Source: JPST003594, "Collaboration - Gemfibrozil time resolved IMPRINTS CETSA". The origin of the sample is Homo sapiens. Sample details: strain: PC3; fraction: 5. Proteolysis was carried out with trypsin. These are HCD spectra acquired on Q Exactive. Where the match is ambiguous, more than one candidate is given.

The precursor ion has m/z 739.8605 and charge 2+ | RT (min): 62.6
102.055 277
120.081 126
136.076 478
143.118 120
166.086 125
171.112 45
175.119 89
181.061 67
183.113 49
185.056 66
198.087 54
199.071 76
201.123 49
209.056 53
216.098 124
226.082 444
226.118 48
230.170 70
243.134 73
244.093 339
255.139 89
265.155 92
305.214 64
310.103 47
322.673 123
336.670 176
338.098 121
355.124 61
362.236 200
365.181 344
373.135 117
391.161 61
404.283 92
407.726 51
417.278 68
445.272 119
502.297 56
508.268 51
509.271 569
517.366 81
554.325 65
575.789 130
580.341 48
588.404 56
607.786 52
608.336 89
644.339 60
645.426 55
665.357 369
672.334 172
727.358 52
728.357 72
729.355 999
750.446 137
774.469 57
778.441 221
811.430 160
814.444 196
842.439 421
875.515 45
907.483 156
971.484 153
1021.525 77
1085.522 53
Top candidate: [TMTpro]-GM[Oxidation]YGIENEVF
P(correct): 99%
Not ruled out: nothing close
Calculated mass: 1477.7084 Da
Intensity explained: 56%
Cleavages seen: 9 of 9
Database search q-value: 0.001
Source protein: L-lactate dehydrogenase B chain (LDHB, P07195)
Residues: 280-289
Taxon: Homo sapiens
Neutral mass: 1477.706 Da
Identified fragments:
102.055 → imm(E)
120.081 → imm(F)
136.076 → imm(Y)
166.086 → y1
265.155 → y2
305.214 → intact tag
355.124 → internal ENE-H2O
362.236 → b1
373.135 → internal ENE
445.272 → b2-CH4SO
509.271 → b2
608.336 → b3-CH4SO
644.339 → a3
665.357 → b4-CH4SO
672.334 → b3
729.355 → b4
778.441 → b5-CH4SO
814.444 → a5
842.439 → b5
907.483 → b6-CH4SO
971.484 → b6
1021.525 → b7-CH4SO
1085.522 → b7